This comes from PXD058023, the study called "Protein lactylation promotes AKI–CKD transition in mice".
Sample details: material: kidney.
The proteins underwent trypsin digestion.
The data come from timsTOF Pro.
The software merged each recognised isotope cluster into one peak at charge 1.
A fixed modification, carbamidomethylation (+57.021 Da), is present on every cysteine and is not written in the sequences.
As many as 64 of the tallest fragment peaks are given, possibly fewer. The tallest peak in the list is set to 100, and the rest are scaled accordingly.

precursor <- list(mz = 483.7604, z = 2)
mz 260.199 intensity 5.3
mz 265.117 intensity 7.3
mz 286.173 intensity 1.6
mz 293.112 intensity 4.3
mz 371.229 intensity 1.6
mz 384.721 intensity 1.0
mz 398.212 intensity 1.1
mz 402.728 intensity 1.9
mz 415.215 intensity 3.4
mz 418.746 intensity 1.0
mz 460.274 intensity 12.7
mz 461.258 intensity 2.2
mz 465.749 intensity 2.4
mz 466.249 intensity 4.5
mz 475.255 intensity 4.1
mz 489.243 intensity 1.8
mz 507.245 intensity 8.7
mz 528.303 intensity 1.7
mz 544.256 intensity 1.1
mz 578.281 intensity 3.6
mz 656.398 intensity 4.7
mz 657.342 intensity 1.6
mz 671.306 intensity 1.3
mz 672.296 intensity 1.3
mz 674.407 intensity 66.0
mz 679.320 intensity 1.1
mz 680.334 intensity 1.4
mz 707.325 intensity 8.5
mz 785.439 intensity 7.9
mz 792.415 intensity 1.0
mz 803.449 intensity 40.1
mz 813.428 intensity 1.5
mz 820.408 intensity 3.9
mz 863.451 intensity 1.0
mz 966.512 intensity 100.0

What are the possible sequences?
YEK[hydroxyisobutyryl]AEIK
Est. probability: 90%

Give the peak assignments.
[(260.199, "y2"), (460.274, "y4"), (674.407, "y5"), (803.449, "y6"), (293.112, "b2"), (507.245, "b3"), (578.281, "b4"), (707.325, "b5"), (820.408, "b6"), (371.229, "y3-H2O"), (656.398, "y5-H2O"), (785.439, "y6-H2O"), (265.117, "a2"), (792.415, "a6"), (966.512, "precursor"), (415.215, "internal-EK[hydroxyisobutyryl]A"), (528.303, "internal-K[hydroxyisobutyryl]AEI")]

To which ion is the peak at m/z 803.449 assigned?
Assignment for m/z 803.449: y6, i.e. the last 6 residues (EKAEIK), charge 1+.

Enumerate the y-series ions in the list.
y2, y4, y5 and y6.